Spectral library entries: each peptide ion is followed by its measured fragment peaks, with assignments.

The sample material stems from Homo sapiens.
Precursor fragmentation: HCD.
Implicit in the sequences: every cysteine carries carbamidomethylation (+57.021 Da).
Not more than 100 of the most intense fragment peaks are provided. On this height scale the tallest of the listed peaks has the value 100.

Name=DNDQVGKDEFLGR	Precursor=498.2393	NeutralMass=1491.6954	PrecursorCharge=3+
|M/Z|Intensity (%)|assignment|
|---:|---:|---:|
|104.053|3||
|110.072|13||
|120.081|44|imm F|
|129.102|100||
|130.086|8||
|131.082|4||
|133.061|9||
|136.076|27||
|141.102|10||
|143.045|7||
|147.112|10||
|155.081|4||
|157.133|4||
|158.092|9|y1-NH3|
|159.076|8||
|159.092|4||
|169.097|10||
|169.133|10||
|173.128|8||
|175.119|23|y1|
|183.113|5||
|185.056|21||
|185.164|5||
|186.124|20|internal-GK|
|187.144|10||
|195.040|10||
|197.128|4||
|200.139|6||
|201.123|5||
|202.081|8|a2|
|205.096|4||
|207.112|13||
|210.025|4||
|212.067|8|b2-H2O|
|213.050|11|b2-NH3|
|215.114|5|y2-NH3|
|215.139|6||
|221.128|4||
|226.120|6||
|230.077|21|b2|
|232.140|30|y2|
|240.135|8||
|244.093|23|internal-DQ|
|272.171|4||
|283.140|3||
|301.151|5|internal-GKD|
|310.068|5||
|314.674|25||
|327.092|7|b3-H2O|
|328.076|8|b3-NH3|
|331.209|7||
|345.103|18|b3|
|345.224|36|y3|
|362.132|4||
|398.737|5||
|400.220|6|internal-VGKD|
|430.195|4|internal-GKDE|
|432.731|10|y7++|
|438.126|7||
|452.236|6|y8-H2O++|
|456.134|7|b4-NH3|
|460.251|11||
|461.242|37|y8++|
|489.241|4||
|492.293|37|y4|
|501.773|4|y9-H2O++|
|510.777|17|y9++|
|515.770|5||
|527.779|17||
|531.288|17||
|532.281|5||
|532.767|4||
|565.802|10|y10-H2O++|
|566.293|18|y10-NH3++|
|570.329|6||
|571.359|4||
|575.311|4||
|584.323|13||
|603.328|7|y5-H2O|
|621.336|22|y5|
|628.340|49||
|630.837|4||
|632.322|15|y11++|
|678.354|4||
|690.349|3||
|702.376|4||
|718.354|4|y6-H2O|
|736.361|61|y6|
|755.371|4||
|783.456|7||
|796.458|4||
|799.443|19||
|800.436|4||
|864.453|4|y7|
|865.446|4||
|881.471|8||
|903.468|10|y8-H2O|
|921.476|28|y8|
|1001.415|4|b9|
|1020.544|7|y9|
END
How sure: 0.99

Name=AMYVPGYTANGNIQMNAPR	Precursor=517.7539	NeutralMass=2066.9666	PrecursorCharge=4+
|M/Z|Intensity (%)|assignment|
|---:|---:|---:|
|119.050|3||
|120.082|5||
|127.088|43|internal-PG-CO|
|136.077|76|imm Y|
|145.098|5|internal-TA-CO|
|149.046|3||
|155.083|9|internal-PG|
|167.057|9||
|167.082|3||
|172.073|8|internal-NG|
|173.093|3|internal-TA|
|175.091|37|a2|
|175.120|8|y1|
|186.089|3|internal-AN|
|201.125|3||
|203.087|30|b2|
|215.141|3||
|217.084|5||
|221.131|7||
|226.120|3||
|235.146|27|internal-YV-CO|
|239.094|7||
|242.152|5|internal-IQ|
|249.125|3||
|255.147|16|y2-NH3|
|263.142|11|internal-YV|
|267.118|3||
|269.090|3||
|272.174|26|y2|
|281.054|3||
|283.028|3||
|286.116|7|internal-NGN|
|290.153|5||
|295.110|4||
|299.064|52||
|318.147|12|internal-PGY|
|321.129|11||
|326.185|3|y3-NH3|
|340.128|5||
|343.211|21|y3|
|344.979|6||
|349.677|8||
|357.156|4|internal-ANGN|
|359.031|8||
|366.151|48|b3|
|399.201|6|internal-NGNI|
|401.185|14||
|408.190|3||
|413.199|3||
|415.040|13||
|419.198|9|internal-PGYT|
|437.227|10|a4|
|440.231|9|y4-NH3|
|441.180|5||
|444.228|3||
|457.255|61|y4|
|458.202|3||
|465.220|18|b4|
|468.222|3||
|472.225|5||
|490.233|5|internal-PGYTA|
|505.249|4||
|520.226|9||
|549.264|3|y10-NH3++|
|554.256|4||
|571.276|7|y5-NH3|
|581.274|3||
|585.330|4||
|588.297|100|y5|
|604.277|5|internal-PGYTAN|
|619.295|7|b6|
|643.283|3||
|644.282|3||
|661.303|3||
|681.329|3||
|682.307|4||
|683.281|5||
|698.344|3||
|699.331|22|y6-NH3|
|701.329|4||
|705.369|5||
|713.303|3||
|716.356|59|y6|
|724.375|3||
|726.340|5||
|727.333|4||
|740.308|5||
|741.302|3||
|757.331|11||
|758.319|12||
|775.341|13||
|782.362|7|b7|
|794.400|3||
|820.417|3||
|829.443|13|y7|
|871.421|3||
|888.430|4||
|943.487|5|y8|
|1000.508|8|y9|
|1114.547|4|y10|
END
How sure: 0.99